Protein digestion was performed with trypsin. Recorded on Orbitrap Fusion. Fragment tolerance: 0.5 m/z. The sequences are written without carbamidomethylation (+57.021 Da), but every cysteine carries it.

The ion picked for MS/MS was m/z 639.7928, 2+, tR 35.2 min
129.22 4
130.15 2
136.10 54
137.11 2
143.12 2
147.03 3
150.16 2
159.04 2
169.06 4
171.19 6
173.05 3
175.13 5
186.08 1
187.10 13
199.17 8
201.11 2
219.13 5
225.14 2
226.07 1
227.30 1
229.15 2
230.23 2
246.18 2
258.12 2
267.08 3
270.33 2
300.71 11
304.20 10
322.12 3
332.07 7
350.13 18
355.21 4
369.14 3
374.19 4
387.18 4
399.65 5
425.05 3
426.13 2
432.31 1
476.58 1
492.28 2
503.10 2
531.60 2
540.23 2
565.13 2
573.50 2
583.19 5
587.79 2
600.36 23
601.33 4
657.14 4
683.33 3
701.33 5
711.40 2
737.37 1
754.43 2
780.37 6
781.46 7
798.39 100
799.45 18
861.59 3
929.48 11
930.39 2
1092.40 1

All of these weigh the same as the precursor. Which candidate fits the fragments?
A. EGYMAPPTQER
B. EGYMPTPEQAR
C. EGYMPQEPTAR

Chosen: B (EGYMPTPEQAR). Matched b and y ions per candidate: 9 for A, 13 for B and 10 for C.

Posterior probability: 0.99
Annotated peaks: 798.39 (y7), 136.10 (imm. Y), 600.36 (y5), 799.45 (y7 isotope), 350.13 (b3), 187.10 (b2), 929.48 (y8), 300.71 (y5++), 332.07 (b3-H2O), 781.46 (y7-NH3), 780.37 (y7-H2O), 175.13 (y1), 583.19 (y5-NH3), 701.33 (y6), 374.19 (y3), 601.33 (y5 isotope), 169.06 (b2-H2O), 322.12 (a3), 683.33 (y6-H2O), 159.04 (a2), 930.39 (y8 isotope), 246.18 (y2)